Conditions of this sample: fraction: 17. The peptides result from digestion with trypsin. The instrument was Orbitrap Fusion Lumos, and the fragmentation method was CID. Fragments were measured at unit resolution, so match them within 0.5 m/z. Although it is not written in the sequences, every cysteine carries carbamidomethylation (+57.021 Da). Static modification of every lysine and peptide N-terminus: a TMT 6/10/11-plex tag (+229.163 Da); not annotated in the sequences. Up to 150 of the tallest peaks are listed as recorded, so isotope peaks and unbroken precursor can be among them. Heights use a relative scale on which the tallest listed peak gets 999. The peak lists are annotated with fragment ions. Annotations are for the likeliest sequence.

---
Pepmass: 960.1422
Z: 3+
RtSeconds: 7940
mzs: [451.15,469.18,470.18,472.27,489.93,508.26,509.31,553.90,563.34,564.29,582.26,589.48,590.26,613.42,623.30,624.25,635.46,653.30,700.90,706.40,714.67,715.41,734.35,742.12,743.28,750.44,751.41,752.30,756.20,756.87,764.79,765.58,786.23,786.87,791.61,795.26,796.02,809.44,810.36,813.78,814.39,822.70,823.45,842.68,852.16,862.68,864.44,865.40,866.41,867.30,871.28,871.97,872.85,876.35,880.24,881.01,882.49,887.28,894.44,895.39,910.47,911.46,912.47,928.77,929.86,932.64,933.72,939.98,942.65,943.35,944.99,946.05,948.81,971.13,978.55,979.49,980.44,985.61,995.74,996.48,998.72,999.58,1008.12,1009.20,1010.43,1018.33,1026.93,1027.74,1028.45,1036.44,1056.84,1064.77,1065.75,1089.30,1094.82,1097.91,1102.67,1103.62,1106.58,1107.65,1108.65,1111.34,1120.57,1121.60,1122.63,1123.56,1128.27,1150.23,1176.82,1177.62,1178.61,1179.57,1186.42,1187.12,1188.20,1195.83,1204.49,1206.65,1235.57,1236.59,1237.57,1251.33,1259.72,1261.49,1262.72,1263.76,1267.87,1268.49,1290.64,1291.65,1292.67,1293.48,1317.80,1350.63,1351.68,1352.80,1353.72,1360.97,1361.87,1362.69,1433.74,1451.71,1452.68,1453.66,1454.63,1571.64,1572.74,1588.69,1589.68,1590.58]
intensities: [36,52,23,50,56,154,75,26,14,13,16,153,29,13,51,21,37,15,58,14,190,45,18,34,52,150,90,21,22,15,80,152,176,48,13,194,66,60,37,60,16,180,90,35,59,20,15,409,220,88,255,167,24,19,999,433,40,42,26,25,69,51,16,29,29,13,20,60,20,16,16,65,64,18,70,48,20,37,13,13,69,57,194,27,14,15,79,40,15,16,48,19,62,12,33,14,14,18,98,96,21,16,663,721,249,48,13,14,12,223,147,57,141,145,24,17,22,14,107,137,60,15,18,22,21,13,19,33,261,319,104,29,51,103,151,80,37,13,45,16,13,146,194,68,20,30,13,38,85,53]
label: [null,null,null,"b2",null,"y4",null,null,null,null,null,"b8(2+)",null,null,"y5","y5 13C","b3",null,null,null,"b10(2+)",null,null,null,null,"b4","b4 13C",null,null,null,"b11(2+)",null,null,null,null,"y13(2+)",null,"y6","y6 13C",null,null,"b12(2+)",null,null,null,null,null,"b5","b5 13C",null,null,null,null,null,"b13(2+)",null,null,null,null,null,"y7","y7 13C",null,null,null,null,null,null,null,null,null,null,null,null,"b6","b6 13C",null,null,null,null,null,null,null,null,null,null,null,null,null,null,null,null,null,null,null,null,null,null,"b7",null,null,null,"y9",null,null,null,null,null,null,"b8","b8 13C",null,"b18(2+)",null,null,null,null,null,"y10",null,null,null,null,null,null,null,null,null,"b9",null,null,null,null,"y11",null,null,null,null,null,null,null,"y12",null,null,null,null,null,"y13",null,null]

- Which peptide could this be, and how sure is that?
  EIYDDLQALHTDDPLTWDYVAR
How sure: 0.99

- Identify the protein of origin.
  U3 small nucleolar RNA-associated protein 6 homolog (UTP6, Q9NYH9), residues 258 to 279.

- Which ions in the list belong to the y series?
  y4, y5, y6, y7, y9, y10, y11, y12 and y13.

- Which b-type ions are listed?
  b2, b3, b4, b5, b6, b7, b8, b9, b10, b11, b12, b13 and b18.